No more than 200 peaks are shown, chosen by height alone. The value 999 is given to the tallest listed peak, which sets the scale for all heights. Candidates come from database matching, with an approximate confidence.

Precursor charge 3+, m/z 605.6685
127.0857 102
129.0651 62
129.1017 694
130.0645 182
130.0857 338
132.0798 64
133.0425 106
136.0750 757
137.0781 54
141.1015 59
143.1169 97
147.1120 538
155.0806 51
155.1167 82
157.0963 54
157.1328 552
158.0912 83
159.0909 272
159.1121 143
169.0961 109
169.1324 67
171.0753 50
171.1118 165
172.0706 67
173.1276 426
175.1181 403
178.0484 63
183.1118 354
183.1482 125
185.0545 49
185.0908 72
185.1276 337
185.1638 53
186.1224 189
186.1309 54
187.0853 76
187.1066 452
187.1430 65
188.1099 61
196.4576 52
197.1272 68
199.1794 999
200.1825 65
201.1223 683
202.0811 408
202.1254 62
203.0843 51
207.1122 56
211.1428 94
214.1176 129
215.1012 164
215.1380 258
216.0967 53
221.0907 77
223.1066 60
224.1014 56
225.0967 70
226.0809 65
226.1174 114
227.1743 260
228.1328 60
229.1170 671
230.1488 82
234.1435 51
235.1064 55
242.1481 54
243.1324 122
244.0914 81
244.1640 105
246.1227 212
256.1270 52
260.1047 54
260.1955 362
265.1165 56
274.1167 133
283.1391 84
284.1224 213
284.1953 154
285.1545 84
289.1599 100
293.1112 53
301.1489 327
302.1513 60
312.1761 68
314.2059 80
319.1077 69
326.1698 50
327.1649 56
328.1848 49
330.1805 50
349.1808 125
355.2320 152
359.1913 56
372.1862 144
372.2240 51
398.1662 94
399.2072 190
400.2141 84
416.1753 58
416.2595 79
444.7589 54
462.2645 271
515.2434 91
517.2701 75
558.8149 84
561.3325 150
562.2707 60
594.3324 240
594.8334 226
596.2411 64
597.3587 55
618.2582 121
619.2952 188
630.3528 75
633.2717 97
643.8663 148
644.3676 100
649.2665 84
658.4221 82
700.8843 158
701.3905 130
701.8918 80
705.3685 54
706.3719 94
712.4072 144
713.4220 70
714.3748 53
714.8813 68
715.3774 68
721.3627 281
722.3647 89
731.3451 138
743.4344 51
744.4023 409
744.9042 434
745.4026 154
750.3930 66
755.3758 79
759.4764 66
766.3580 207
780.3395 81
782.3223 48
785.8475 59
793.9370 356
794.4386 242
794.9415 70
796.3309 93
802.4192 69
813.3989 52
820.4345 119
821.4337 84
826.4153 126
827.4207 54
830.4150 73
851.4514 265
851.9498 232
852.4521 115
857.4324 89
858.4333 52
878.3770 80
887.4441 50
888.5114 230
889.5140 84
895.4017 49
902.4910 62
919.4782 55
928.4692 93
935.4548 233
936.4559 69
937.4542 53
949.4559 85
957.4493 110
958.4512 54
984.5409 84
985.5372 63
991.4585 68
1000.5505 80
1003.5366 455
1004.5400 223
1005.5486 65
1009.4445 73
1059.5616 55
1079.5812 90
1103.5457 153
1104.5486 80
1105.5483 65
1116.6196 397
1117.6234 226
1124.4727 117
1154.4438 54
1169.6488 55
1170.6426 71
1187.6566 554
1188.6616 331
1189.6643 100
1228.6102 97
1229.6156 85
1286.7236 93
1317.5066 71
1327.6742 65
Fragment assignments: y1 +K at 147.11 | y2 +L at 260.20 | y5 +RLE at 658.42 | y7 +TE at 888.51 | y7++ at 444.76 | y8 +D at 1003.54 | y9 +L at 1116.62 | y9++ at 558.81 | y10 +A at 1187.66 | y10++ at 594.33 | y11 +V at 1286.72 | y11++ at 643.87 | y12++ +N at 700.88 | y13++ +S at 744.40 | y14++ +V at 793.94 | y15++ +D at 851.45 | b2 +LD at 229.12 | b3 +V at 328.18 | y1-H2O at 129.10 | y1-NH3 at 130.09 | y10-H2O at 1169.65 | b13-NH3++ at 705.37 | a2 at 201.12 | internal-VSN-H2O at 283.14 | internal-VAL at 284.20 | internal-NVA at 285.15 | internal-VSN at 301.15 | internal-SNVA at 372.19 | internal-VSNV at 400.21 | internal-DVSN at 416.18 | a2 13C at 202.13 | internal-VSN 13C at 302.15 | y10++ 13C at 594.83 | y11++ 13C at 644.37 | y12++ 13C at 701.39 | y12++ 13C2 at 701.89 | y13++ 13C at 744.90 | y13++ 13C2 at 745.40 | y14++ 13C at 794.44 | y14++ 13C2 at 794.94 | y15++ 13C at 851.95 | y15++ 13C2 at 852.45 | y7 13C at 889.51 | y8 13C at 1004.54 | y8 13C2 at 1005.55 | y9 13C at 1117.62 | y10-H2O 13C at 1170.64 | y10 13C at 1188.66 | y10 13C2 at 1189.66
Assignment: LDVSNVALDTERLELK 0.99
Modifications: none
Molecular formula: C78H135N21O28
Calculated mass: 1813.9785 Da
Error: +2.8 ppm
Explained intensity: 38%
Organism: Sparus aurata
Residues the ladder does not order: T10-E11, R12-E14

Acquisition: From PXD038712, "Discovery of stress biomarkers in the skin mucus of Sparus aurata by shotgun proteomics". organism=Sparus aurata. Sample details: material: skin mucus; treatment: hypoxia. Proteins were subjected to digestion with trypsin. Mass spectrometer: Q Exactive.